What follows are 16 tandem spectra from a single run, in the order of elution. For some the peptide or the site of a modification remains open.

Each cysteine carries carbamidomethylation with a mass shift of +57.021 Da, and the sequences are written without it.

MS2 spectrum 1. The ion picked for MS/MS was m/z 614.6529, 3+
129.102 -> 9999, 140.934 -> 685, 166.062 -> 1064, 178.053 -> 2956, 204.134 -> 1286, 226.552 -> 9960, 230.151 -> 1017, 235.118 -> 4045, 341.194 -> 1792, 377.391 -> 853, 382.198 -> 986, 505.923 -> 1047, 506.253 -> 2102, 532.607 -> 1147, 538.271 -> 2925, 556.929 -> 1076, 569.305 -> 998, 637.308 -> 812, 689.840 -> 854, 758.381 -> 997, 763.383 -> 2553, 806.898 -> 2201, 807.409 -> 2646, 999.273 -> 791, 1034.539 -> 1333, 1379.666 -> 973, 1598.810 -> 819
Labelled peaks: y1-H2O 129.102, y2 204.134, b2 230.151, y3 341.194, y7++ 382.198, y14+++ 505.923, y15+++ 538.271, y5 569.305, y13++ 689.840, y14++ 758.381, y7 763.383, y15++ 806.898, y10 1034.539
Top hit: TKPHMNVGTIGHIDHGK
Match confidence: 99%
Other candidates: none in contention
Mods: none
Formula: C79H128N26O23S
Calculated mass: 1840.9366 Da
Precursor mass error: +0.1 ppm
Neutral mass: 1840.937 Da

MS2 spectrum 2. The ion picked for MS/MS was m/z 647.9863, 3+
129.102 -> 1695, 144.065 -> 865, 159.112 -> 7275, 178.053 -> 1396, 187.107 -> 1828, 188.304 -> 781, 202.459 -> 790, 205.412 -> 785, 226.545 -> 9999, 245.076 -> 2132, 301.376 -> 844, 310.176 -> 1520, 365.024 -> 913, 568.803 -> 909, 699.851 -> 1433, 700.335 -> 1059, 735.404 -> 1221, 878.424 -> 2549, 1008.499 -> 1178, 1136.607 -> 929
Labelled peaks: y1-H2O 129.102, a2 159.112, b2 187.107, internal-DE 245.076, y2 310.176, y10++ 568.803, y12++ 699.851, y6 735.404, y15++ 878.424, y9 1008.499, y10 1136.607
Top hit: SVDEIFDKSGEPKAEYK
Match confidence: 90%
Other candidates: none in contention
Mods: none
Formula: C86H132N20O31
Calculated mass: 1940.9367 Da
Precursor mass error: +0.2 ppm
Neutral mass: 1940.937 Da

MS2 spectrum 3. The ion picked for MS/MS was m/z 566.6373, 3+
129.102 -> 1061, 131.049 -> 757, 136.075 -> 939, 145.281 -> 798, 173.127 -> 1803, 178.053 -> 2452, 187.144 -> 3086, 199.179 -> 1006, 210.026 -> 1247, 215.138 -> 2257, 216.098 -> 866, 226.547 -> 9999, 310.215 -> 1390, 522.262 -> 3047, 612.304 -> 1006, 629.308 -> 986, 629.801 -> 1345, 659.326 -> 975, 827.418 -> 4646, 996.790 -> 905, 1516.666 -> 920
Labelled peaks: immonium Y 136.075, a2 187.144, b2 215.138, internal-TN 216.098, b3-H2O 310.215, y4 522.262, y11++ 629.308, y5 659.326, y7 827.418
Top hit: ITIITNTNPAHPSYR
Match confidence: 90%
Other candidates: none in contention
Mods: none
Formula: C75H120N22O23
Calculated mass: 1696.8897 Da
Precursor mass error: +0.2 ppm
Neutral mass: 1696.890 Da

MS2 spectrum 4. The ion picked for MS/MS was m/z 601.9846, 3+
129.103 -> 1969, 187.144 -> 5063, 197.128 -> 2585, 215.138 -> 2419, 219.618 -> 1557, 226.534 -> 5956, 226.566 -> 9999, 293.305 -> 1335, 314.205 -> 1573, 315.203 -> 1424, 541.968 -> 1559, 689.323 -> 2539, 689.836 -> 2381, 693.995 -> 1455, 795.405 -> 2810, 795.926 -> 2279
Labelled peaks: y1-H2O 129.103, a2 187.144, b2-H2O 197.128, b2 215.138, internal-TLV 314.205, y3 315.203, y11++ 689.323, y13++ 795.405
Top hit: ITLVANENYWREPAK
Match confidence: 60%
Other candidates: none in contention
Neutral mass: 1802.932 Da

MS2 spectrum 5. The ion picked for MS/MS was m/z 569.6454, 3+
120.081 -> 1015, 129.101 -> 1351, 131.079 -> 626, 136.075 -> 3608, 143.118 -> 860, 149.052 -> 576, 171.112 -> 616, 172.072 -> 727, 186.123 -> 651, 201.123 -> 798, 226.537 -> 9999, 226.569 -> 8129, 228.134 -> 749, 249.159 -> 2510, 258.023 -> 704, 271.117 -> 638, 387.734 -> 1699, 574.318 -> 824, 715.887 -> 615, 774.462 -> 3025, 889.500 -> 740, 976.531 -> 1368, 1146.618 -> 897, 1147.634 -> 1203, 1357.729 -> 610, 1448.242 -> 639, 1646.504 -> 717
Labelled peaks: immonium F 120.081, immonium Y 136.075, internal-GLG 228.134, a2 249.159, y6++ 387.734, y13++ 715.887, y6 774.462, y7 889.500, y8 976.531, y10 1146.618
Top hit: IYNGLGLSDPNLKFR
Match confidence: 90%
Other candidates: none in contention
Mods: none
Formula: C78H123N21O22
Calculated mass: 1705.9152 Da
Precursor mass error: -0.5 ppm
Neutral mass: 1705.914 Da

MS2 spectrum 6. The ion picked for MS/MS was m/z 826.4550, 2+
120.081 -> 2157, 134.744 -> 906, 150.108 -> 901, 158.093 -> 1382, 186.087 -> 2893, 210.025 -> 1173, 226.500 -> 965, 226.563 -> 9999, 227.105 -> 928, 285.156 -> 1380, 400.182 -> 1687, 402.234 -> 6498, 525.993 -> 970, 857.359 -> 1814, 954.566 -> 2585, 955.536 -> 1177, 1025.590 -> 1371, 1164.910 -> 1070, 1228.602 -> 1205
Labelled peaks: a2 158.093, b2 186.087, b3 285.156, b4 400.182, y4 402.234, y10 954.566, y11 1025.590
Top hit: NAVDLNAPSVIGVPASK
Match confidence: 90%
Other candidates: none in contention
Mods: none
Formula: C72H122N20O24
Calculated mass: 1650.8941 Da
Precursor mass error: +0.8 ppm
Neutral mass: 1650.895 Da

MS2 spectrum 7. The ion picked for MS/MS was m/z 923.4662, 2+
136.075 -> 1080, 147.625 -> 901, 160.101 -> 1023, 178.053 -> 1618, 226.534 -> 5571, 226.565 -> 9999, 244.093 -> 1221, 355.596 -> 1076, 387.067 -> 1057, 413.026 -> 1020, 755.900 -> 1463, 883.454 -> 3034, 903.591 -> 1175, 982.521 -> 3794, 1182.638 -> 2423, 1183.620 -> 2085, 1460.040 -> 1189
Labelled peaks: immonium Y 136.075, y9 883.454, y10 982.521, y12 1182.638
Top hit: GLENSYSIVGGYTIGSTK
Match confidence: 60%
Other candidates: none in contention
Neutral mass: 1844.918 Da

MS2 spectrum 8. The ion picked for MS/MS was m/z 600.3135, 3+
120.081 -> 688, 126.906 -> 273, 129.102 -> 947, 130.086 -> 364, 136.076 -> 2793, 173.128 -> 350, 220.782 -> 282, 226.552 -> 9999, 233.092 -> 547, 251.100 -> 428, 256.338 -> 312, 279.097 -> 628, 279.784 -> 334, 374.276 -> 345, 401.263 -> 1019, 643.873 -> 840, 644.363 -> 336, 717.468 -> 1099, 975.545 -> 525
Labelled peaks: immonium F 120.081, y1-H2O 129.102, y1-NH3 130.086, immonium Y 136.076, a2 251.100, b2 279.097, y3 374.276, y11++ 643.873, y6 717.468, y8 975.545
Top hit: YDFSPTLEEPFVKVK
Match confidence: 90%
Other candidates: none in contention
Mods: none
Formula: C86H127N17O25
Calculated mass: 1797.9189 Da
Precursor mass error: -0.1 ppm
Neutral mass: 1797.919 Da

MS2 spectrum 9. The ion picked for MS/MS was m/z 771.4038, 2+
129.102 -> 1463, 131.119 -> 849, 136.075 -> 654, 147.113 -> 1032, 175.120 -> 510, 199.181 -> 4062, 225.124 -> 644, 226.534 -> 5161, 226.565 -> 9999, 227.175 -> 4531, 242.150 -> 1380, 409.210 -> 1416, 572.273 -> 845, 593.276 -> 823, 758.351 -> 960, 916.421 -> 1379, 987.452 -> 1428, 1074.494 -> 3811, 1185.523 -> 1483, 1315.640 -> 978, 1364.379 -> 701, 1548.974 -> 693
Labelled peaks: y1-H2O 129.102, immonium Y 136.075, y1 147.113, a2 199.181, b2 227.175, internal-LQ 242.150, y3 409.210, y4 572.273, y10-NH3++ 593.276, y5 758.351, y7 916.421, y8 987.452, y9 1074.494, y10-NH3 1185.523, y11 1315.640
Top hit: ILLQSAGTWYFDK
Match confidence: 99%
Other candidates: none in contention
Mods: none
Formula: C74H108N16O20
Calculated mass: 1540.7926 Da
Precursor mass error: +0.3 ppm
Neutral mass: 1540.793 Da

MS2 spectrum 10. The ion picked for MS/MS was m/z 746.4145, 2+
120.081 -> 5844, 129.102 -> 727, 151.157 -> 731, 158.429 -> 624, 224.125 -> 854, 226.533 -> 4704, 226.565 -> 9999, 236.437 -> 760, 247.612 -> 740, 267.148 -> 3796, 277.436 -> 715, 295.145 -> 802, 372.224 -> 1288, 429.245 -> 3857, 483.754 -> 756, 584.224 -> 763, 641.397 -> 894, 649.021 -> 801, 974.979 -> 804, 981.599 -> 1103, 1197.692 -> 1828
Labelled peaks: immonium F 120.081, y1-H2O 129.102, a2 267.148, b2 295.145, y3 372.224, y4 429.245, y6 641.397, y9 981.599, y11 1197.692
Top hit: FFSEIQVLVGPQK
Match confidence: 90%
Other candidates: none in contention
Mods: none
Formula: C71H110N16O19
Calculated mass: 1490.8133 Da
Precursor mass error: +0.8 ppm
Neutral mass: 1490.814 Da

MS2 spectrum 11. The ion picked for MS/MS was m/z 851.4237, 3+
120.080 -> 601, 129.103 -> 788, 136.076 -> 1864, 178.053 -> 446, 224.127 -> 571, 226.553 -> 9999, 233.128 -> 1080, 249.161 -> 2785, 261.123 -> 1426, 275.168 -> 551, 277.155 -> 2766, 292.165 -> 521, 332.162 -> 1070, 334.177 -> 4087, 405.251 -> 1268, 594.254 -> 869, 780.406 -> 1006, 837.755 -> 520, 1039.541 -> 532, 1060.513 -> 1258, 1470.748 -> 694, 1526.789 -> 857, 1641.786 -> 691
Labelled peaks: immonium F 120.080, y1-H2O 129.103, immonium Y 136.076, internal-PY-CO 233.128, a2 249.161, internal-PY 261.123, y2 275.168, b2 277.155, internal-PYA 332.162, b3 334.177, internal-PYAFD 594.254, y8-H2O 1039.541, y18++ 1060.513, y13 1526.789, y14 1641.786
Top hit: IYGVPYAFDGPALMYNKDYVQK
Match confidence: 90%
Other candidates: none in contention
Mods: none
Formula: C121H174N26O33S
Calculated mass: 2551.2457 Da
Precursor mass error: +1.4 ppm
Neutral mass: 2551.249 Da

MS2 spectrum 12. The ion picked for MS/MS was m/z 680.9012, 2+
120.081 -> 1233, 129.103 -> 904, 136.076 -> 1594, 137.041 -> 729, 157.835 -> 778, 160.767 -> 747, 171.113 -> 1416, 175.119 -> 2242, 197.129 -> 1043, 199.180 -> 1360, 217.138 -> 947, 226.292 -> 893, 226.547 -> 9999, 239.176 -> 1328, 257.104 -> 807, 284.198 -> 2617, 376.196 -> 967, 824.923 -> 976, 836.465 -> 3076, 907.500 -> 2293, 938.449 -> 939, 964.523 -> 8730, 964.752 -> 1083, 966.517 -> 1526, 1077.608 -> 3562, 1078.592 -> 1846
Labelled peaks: immonium F 120.081, b2 171.113, y1 175.119, b3 284.198, y8 836.465, y9 907.500, y10 964.523, y11 1077.608
Top hit: IGIIGAGSAVFSIR
Match confidence: 90%
Other candidates: none in contention
Mods: none
Formula: C62H105N17O17
Calculated mass: 1359.7874 Da
Precursor mass error: +0.3 ppm
Neutral mass: 1359.788 Da

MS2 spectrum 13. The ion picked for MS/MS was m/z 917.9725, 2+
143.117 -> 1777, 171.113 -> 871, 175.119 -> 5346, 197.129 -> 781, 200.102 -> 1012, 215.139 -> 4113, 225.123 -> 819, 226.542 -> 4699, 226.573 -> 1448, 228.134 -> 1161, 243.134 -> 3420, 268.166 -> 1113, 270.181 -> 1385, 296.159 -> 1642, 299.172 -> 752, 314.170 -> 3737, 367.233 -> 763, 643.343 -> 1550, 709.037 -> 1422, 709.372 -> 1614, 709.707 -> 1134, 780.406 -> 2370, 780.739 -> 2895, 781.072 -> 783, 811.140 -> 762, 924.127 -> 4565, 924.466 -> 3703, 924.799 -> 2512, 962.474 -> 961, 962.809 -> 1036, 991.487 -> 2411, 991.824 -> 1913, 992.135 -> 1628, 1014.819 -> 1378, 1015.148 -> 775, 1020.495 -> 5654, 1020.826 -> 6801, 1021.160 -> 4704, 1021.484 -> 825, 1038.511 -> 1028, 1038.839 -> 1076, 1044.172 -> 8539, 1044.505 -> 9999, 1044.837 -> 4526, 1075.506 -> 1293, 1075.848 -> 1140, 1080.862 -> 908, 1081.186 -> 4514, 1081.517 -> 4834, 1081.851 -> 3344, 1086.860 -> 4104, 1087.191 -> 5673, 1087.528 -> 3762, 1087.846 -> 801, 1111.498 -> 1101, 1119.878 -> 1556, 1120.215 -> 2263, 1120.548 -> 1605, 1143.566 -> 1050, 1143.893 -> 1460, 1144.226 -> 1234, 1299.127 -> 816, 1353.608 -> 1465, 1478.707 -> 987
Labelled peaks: a2 143.117, b2 171.113, y1 175.119, b3 270.181, y11 1353.608
Top hit: LGVLVELNCETDFVAR
Match confidence: 90%
Other candidates: none in contention
Mods: only the fixed ones
Formula: C80H131N21O26S
Calculated mass: 1833.9295 Da
Precursor mass error: +0.5 ppm
Neutral mass: 1833.930 Da

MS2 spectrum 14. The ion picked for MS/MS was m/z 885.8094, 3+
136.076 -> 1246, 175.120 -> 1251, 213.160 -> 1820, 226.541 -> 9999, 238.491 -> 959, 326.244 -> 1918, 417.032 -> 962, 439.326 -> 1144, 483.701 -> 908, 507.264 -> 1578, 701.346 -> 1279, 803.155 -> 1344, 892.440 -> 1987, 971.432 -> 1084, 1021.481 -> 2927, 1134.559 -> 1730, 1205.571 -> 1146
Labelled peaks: y1 175.120, b2 213.160, b3 326.244, b4 439.326, y5 507.264, y9 892.440, y10 1021.481, y11 1134.559, y12 1205.571
Top hit: VLIIVGGTQINNDLAIENGVDAGFGR
Match confidence: 90%
Other candidates: none in contention
Mods: none
Formula: C116H191N33O38
Calculated mass: 2654.4028 Da
Precursor mass error: +1.4 ppm
Neutral mass: 2654.406 Da

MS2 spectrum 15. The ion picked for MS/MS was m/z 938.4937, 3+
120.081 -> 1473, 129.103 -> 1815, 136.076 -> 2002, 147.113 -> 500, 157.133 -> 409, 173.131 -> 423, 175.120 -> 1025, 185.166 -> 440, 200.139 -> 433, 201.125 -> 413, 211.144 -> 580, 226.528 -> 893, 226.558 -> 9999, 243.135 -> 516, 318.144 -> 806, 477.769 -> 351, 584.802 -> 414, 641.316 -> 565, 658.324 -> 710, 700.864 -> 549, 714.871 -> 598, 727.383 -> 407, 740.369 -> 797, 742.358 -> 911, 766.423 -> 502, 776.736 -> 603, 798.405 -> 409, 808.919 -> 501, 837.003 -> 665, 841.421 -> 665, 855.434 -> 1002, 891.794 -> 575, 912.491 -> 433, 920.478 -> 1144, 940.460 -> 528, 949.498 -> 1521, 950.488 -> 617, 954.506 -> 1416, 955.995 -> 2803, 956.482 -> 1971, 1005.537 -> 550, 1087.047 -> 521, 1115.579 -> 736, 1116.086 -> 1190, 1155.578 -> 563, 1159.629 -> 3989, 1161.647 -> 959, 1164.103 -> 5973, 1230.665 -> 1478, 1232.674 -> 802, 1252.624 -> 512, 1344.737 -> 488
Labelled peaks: immonium F 120.081, immonium Y 136.076, y1 175.120, b7 742.358, b8 855.434, y9 949.498, b9 954.506, y11 1159.629, y12 1230.665
Top hit: HGYADVVLVGGTEATIAPLPIAGFASMR
Match confidence: 90%
Other candidates: none in contention
Mods: none
Formula: C127H201N33O37S
Calculated mass: 2812.4582 Da
Precursor mass error: +0.4 ppm
Neutral mass: 2812.459 Da

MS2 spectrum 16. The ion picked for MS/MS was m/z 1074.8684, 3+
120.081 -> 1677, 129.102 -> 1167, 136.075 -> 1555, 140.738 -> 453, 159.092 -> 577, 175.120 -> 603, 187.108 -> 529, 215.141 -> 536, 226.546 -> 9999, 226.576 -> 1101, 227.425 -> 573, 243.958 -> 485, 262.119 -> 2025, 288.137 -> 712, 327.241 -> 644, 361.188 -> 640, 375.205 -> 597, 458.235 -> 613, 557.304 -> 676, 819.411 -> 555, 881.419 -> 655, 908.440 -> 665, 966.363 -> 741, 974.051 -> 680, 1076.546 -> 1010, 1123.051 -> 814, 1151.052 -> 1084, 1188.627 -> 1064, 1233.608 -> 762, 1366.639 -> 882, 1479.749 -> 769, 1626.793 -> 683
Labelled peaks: immonium F 120.081, y1-H2O 129.102, immonium Y 136.075, immonium W 159.092, b2 262.119, b3 375.205, b5-H2O 557.304, y20++ 1151.052, y11 1366.639, y13 1626.793
Top hit: FNITVLAYGPAYGTQFITFNWNNKDEAK
Match confidence: 60%
Other candidates: none in contention
Neutral mass: 3221.583 Da

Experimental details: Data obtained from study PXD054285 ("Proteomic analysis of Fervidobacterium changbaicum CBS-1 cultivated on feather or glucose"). This one is from Fervidobacterium changbaicum. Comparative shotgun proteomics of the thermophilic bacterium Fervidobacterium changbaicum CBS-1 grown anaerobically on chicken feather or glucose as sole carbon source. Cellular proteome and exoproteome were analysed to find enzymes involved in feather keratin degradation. Bead-beating protein extraction, short SDS-PAGE migration, single band excision, cysteine alkylation, trypsin digestion; Exploris 480 data-dependent acquisition, label-free spectral counting. Recorded for this sample: strain: CBS-1; genome: CP026721. enzyme=trypsin. Acquired on Orbitrap Exploris 480.